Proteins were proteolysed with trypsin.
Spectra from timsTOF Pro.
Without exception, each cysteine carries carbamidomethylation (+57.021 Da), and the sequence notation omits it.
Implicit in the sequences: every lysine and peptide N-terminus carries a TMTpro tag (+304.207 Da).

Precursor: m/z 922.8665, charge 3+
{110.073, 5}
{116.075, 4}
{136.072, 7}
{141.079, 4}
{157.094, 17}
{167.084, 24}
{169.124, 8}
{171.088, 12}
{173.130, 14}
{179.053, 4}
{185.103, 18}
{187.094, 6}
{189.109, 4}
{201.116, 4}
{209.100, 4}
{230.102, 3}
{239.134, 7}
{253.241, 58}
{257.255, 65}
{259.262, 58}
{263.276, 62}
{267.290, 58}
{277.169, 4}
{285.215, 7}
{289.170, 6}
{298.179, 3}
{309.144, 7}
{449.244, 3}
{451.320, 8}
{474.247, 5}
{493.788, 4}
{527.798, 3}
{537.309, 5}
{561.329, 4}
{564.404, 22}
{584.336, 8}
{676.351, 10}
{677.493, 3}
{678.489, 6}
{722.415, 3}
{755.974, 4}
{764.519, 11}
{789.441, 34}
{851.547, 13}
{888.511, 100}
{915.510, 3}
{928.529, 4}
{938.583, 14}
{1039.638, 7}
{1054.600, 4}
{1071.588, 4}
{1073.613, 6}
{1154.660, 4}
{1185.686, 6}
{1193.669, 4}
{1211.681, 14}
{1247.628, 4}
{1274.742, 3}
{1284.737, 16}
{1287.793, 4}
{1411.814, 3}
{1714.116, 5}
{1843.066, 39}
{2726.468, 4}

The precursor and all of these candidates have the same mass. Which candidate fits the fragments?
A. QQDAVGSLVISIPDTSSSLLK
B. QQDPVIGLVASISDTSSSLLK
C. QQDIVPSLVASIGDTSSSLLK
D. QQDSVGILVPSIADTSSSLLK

It is C, QQDIVPSLVASIGDTSSSLLK.

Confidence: confident, 99%
Assignments: 451.320 -> y1, 564.404 -> y2, 677.493 -> y3, 764.519 -> y4, 851.547 -> y5, 938.583 -> y6, 1039.638 -> y7, 1154.660 -> y8, 1211.681 -> y9, 1411.814 -> y11, 561.329 -> b2, 676.351 -> b3, 789.441 -> b4, 888.511 -> b5, 1185.686 -> b8, 1284.737 -> b9, 1193.669 -> y9-H2O, 1054.600 -> b7-H2O